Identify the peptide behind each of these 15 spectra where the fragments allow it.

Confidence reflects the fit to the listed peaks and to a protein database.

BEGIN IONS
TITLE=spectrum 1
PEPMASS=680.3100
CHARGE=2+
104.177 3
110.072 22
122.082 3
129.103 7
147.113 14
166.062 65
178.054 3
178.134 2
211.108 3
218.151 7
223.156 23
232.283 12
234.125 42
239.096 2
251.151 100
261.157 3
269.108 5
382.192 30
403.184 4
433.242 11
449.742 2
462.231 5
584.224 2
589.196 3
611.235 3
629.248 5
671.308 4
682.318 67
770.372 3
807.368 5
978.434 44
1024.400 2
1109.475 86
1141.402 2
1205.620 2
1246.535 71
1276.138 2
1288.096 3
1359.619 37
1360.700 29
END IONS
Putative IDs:
#1 IHMGNC(cam)AE(me)NTAK	fairly high, 90%
Ion assignments: 110.072 imm. H; 129.103 y1-H2O; 147.113 y1; 218.151 y2; 223.156 a2; 251.151 b2; 269.108 int. HM; 382.192 b3; 433.242 y4; 671.308 p-H2O++; 807.368 y7; 978.434 y9; 1024.400 b9-NH3; 1109.475 y10; 1246.535 y11; 1359.619 p

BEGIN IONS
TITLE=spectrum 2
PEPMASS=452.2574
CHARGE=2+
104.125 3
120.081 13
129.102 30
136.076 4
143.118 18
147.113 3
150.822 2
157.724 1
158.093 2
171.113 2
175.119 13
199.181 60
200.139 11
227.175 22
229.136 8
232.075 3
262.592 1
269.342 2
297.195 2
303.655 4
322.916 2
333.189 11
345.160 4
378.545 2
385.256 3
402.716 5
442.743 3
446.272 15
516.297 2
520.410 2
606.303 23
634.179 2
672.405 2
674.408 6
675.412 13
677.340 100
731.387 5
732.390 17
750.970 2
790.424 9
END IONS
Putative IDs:
#1 LLAC(cam)IASR	fairly high, 90%
Ion assignments: 158.093 y1-NH3; 175.119 y1; 199.181 a2; 227.175 b2; 232.075 int. AC(cam); 303.655 y5++; 333.189 y3; 345.160 int. LAC(cam); 446.272 y4; 606.303 y5; 677.340 y6; 790.424 y7

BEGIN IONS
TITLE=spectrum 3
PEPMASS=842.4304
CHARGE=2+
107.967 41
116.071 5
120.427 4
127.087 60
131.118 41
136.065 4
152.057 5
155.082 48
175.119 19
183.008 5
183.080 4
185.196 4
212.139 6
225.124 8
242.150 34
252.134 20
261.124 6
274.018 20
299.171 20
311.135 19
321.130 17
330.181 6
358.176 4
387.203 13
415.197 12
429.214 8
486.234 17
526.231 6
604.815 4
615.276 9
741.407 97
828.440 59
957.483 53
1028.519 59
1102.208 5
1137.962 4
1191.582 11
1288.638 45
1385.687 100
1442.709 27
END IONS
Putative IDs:
#1 LQGPPYAESPPC(pam)VVR	medium, 70%
Ion assignments: 127.087 int. GP-CO; 155.082 int. GP; 175.119 y1; 225.124 b2-NH3; 242.150 b2; 252.134 int. GPP; 261.124 int. PY; 299.171 b3; 358.176 int. PPY; 415.197 int. GPPY; 429.214 int. PPYA; 741.407 y6; 828.440 y7; 957.483 y8; 1028.519 y9; 1191.582 y10; 1288.638 y11; 1385.687 y12; 1442.709 y13

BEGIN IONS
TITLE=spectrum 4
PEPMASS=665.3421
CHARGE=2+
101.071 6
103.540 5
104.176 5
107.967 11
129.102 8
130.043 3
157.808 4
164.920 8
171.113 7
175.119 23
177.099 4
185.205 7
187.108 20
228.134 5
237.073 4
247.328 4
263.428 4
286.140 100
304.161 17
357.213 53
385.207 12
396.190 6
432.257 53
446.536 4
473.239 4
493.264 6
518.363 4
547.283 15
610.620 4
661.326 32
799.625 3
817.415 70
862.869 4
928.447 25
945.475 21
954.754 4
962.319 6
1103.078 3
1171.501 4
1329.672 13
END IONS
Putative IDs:
#1 LGDVQGVNN(deam)KER	high, 98%
Ion assignments: 101.071 imm. Q; 171.113 b2; 175.119 y1; 228.134 int. VQ; 286.140 b3; 304.161 y2; 357.213 a4; 385.207 b4; 432.257 y3; 473.239 y8++; 547.283 y4; 661.326 y5; 817.415 y7; 928.447 y8-NH3; 945.475 y8; 1329.672 p

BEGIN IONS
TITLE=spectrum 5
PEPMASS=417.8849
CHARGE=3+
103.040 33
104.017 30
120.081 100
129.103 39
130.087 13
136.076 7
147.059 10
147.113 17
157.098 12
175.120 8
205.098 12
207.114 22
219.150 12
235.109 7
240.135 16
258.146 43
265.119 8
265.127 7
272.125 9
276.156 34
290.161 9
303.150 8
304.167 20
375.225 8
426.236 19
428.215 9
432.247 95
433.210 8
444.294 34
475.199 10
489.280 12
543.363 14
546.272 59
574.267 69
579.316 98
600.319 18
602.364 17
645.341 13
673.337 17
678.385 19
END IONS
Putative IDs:
#1 C(cam)K(me)DGVVFGVEK	medium, 75%
#2 C(cam)KD(me)GVVFGVEK	very low, 15%
These differ only in where the modification sits.
Ion assignments, taking the likeliest candidate: 120.081 imm. F; 129.103 y1-H2O; 130.087 y1-NH3; 147.113 y1; 157.098 int. GV; 205.098 int. FG; 258.146 y2-H2O; 272.125 int. DGV; 276.156 y2; 290.161 y5++; 303.150 b2; 304.167 int. VFG; 375.225 y3; 432.247 y4; 433.210 int. FGVE; 475.199 b4; 546.272 a5; 574.267 b5; 579.316 y5; 645.341 a6; 673.337 b6; 678.385 y6

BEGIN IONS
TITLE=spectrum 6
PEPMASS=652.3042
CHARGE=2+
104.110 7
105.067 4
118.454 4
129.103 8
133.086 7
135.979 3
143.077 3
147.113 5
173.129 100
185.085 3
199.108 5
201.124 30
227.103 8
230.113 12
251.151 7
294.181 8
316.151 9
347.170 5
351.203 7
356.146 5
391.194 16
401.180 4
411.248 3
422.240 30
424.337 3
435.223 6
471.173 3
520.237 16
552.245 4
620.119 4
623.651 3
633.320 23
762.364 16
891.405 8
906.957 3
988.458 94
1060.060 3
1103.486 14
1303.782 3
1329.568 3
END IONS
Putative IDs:
#1 SIDPEEVE(me)SRE	very low, 25%
#2 SIDPEE(me)VESRE	very low, 15%
These differ only in where the modification sits.
Ion assignments, taking the likeliest candidate: 173.129 a2; 199.108 int. PE-CO; 201.124 b2; 227.103 int. PE; 316.151 b3; 356.146 int. PEE; 391.194 y3; 471.173 int. DPEE; 552.245 y9++; 633.320 y5; 762.364 y6; 891.405 y7; 988.458 y8; 1103.486 y9

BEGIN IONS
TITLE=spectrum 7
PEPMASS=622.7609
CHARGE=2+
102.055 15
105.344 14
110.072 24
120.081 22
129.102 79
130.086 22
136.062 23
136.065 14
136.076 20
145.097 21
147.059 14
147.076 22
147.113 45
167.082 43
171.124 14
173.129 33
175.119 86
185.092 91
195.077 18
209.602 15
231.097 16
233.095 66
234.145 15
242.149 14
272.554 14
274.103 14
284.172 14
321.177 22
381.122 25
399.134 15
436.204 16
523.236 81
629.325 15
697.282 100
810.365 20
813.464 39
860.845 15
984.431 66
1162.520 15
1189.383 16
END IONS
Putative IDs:
#1 EMSSLC(pam)SDSSK	fairly high, 90%
Ion assignments: 102.055 a1; 129.102 y1-H2O; 130.086 y1-NH3; 147.113 y1; 233.095 a2; 234.145 y2; 321.177 y3; 436.204 y4; 523.236 y5; 697.282 y6; 810.365 y7; 984.431 y9

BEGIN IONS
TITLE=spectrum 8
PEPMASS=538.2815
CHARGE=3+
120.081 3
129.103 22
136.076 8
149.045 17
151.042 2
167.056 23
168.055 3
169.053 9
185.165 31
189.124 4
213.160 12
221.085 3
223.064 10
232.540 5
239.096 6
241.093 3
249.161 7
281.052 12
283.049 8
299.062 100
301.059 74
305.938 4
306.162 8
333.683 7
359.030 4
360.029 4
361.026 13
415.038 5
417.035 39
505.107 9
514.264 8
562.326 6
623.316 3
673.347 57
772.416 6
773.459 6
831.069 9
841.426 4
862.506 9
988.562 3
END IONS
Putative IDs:
#1 GVKDNPMVVPLC(pam)NR	very low, 35%
Ion assignments: 129.103 a2; 306.162 b6++; 514.264 b5; 673.347 y5; 772.416 y6; 841.426 b8

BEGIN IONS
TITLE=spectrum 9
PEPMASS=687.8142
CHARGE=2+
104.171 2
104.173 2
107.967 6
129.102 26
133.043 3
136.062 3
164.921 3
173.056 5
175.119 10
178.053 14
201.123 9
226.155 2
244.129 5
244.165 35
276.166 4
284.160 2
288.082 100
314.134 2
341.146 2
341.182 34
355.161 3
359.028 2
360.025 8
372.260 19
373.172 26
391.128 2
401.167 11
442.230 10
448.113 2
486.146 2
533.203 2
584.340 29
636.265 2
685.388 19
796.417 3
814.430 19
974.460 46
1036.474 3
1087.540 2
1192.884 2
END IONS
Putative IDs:
#1 N(deam)GDIC(cam)ETPDKPK	high, 98%
Ion assignments: 129.102 y1-H2O; 133.043 imm. C(cam); 173.056 b2; 226.155 y2-H2O; 244.129 int. DK; 244.165 y2; 288.082 b3; 314.134 int. TPD; 341.182 int. PDK; 372.260 y3; 373.172 a4; 391.128 int. C(cam)ET; 401.167 b4; 442.230 int. TPDK; 584.340 y5; 685.388 y6; 796.417 y7-H2O; 814.430 y7; 974.460 y8; 1087.540 y9

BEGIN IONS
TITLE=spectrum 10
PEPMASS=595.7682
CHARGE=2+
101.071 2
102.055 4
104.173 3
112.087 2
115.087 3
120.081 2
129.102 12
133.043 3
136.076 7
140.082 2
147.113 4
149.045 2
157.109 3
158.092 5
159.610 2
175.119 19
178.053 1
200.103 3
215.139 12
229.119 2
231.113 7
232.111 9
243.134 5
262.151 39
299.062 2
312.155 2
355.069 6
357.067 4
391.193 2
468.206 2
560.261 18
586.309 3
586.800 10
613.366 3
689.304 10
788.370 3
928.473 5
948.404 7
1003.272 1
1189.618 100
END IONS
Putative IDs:
#1 LEC(cam)VEPNC(pam)R	medium, 70%
Ion assignments: 102.055 imm. E; 112.087 imm. R-NH3; 133.043 imm. C(cam); 157.109 y1-H2O; 158.092 y1-NH3; 175.119 y1; 215.139 a2; 243.134 b2; 560.261 y4; 689.304 y5; 788.370 y6; 948.404 y7

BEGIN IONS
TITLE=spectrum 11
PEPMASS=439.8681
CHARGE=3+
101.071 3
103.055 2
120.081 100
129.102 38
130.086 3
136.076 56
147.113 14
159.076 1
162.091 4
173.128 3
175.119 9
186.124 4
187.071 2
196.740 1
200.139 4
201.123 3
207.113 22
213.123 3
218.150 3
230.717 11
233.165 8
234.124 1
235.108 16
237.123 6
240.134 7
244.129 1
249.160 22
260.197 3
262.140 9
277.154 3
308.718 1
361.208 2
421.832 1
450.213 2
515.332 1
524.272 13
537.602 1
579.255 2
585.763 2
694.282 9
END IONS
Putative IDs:
#1 FSFNKDETC(pam)R	medium, 75%
Ion assignments: 120.081 imm. F; 175.119 y1; 207.113 a2; 235.108 b2; 244.129 int. KD; 450.213 y3; 579.255 y4; 585.763 y9++; 694.282 y5

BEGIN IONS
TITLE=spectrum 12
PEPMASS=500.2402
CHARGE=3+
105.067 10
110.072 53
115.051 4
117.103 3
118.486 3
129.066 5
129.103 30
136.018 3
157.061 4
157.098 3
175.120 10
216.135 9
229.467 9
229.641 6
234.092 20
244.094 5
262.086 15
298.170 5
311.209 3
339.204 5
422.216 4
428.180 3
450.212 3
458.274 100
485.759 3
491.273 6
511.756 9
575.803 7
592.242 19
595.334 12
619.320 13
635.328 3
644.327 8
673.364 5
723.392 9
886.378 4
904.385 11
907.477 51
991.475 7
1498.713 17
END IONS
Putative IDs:
#1 SC(pam)SKDPSGAHPSVR	medium, 75%
Ion assignments: 110.072 imm. H; 129.066 int. GA; 175.120 y1; 216.135 int. SK; 229.641 y4++; 234.092 a2; 262.086 b2; 298.170 y5++; 450.212 int. PSGAH; 458.274 y4; 511.756 y10++; 575.803 y11++; 592.242 b5; 595.334 y5; 619.320 y12++; 723.392 y7; 886.378 b9-H2O; 904.385 b9; 907.477 y9; 1498.713 p

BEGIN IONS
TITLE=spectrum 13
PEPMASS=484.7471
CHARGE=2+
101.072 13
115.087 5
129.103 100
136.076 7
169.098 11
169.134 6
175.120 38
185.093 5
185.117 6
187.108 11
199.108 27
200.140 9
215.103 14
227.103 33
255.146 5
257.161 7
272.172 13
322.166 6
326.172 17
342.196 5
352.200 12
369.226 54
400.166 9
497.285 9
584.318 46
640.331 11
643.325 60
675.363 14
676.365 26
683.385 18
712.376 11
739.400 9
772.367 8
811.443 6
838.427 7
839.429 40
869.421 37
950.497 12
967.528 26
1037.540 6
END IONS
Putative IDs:
#1 VPEPC(pam)QPK	very low, 35%
Ion assignments: 101.072 imm. Q; 129.103 y1-H2O; 169.134 a2; 322.166 y5++; 326.172 b3; 643.325 y5; 772.367 y6; 869.421 y7

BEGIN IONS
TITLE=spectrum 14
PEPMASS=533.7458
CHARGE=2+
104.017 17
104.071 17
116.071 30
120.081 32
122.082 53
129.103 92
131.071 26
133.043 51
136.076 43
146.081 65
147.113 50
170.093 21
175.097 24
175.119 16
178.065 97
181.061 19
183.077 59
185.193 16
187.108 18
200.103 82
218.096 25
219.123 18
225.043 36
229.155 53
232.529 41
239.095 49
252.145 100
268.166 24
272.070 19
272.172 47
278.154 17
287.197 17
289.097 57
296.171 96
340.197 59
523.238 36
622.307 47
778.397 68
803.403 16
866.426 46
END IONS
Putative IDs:
#1 C(cam)QGVVC(pam)AMK	medium, 75%
Ion assignments: 129.103 y1-H2O; 133.043 a1; 147.113 y1; 272.070 b2-NH3; 278.154 y2; 289.097 b2; 523.238 y4; 622.307 y5; 778.397 y7

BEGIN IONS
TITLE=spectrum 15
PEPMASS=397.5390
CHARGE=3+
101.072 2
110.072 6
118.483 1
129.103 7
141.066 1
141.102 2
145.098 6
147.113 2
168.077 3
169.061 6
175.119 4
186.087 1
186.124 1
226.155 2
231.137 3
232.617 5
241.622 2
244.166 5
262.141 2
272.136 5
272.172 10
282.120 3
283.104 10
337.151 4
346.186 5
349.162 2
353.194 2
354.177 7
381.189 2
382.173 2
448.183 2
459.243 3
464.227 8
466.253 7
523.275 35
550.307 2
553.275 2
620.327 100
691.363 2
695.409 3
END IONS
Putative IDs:
#1 QGNVTAPGGHPR	high, 99%
Ion assignments: 101.072 a1; 110.072 imm. H; 168.077 b2-H2O; 169.061 b2-NH3; 175.119 y1; 186.087 b2; 262.141 y5++; 272.136 a3; 272.172 y2; 282.120 b3-H2O; 283.104 b3-NH3; 346.186 y7++; 349.162 int. PGGH; 381.189 b4-H2O; 382.173 b4-NH3; 466.253 y4; 523.275 y5; 553.275 b6-H2O; 620.327 y6; 691.363 y7

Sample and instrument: The sample was prepared from Mus musculus. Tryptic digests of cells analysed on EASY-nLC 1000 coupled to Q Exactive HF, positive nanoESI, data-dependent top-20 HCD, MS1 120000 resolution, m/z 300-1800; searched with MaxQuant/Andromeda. Digestion of the proteins employed trypsin. Recorded on Q Exactive HF. These are deconvoluted peaks, so an ion of higher charge, the precursor included, can appear at its 1+ m/z.